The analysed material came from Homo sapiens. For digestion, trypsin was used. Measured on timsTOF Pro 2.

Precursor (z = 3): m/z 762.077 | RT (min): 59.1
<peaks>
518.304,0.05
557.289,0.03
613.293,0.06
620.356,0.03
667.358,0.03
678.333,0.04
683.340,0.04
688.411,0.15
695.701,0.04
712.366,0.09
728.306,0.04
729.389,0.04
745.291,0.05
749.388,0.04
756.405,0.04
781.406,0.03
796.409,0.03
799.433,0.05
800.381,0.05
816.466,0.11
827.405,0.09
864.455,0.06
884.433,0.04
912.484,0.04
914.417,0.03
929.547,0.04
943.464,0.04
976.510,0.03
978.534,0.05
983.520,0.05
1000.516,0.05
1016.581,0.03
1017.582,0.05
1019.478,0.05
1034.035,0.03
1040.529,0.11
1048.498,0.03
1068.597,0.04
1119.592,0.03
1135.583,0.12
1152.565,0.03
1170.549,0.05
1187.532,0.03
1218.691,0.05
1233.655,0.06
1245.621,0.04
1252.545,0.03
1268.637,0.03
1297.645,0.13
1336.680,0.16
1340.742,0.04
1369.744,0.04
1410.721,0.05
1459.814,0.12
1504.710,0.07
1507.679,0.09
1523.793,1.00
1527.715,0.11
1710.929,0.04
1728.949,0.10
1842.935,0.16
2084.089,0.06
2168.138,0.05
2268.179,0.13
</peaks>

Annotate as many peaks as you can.
518.304 y4, 688.411 y6, 816.466 y7, 929.547 y8, 1016.581 y9, 864.455 y15(2+), 1842.935 y16, 978.534 y17(2+), 2084.089 y18, 557.289 b5, 1040.529 b9, 1268.637 b11, 678.333 b12(2+), 827.405 b15(2+), 799.433 y7-NH3, 1710.929 y15-NH3, 1034.035 y18-NH3(2+), 2168.138 y19-NH3, 756.405 precursor-NH3(3+)

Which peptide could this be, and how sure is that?
VTQLDPKEEEVSLQGINTRK (almost certain, 99%)

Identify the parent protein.
Actin-binding protein WASF2 (WASF2, Q9Y6W5), residues 79 to 98.

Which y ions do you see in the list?
y4, y6, y7, y8, y9, y15, y16, y17 and y18.

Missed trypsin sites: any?
2, after K7 and R19.

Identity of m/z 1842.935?
The ion y16 gives the peak at m/z 1842.935; it corresponds to the last 16 residues (DPKEEEVSLQGINTRK), charge 1+.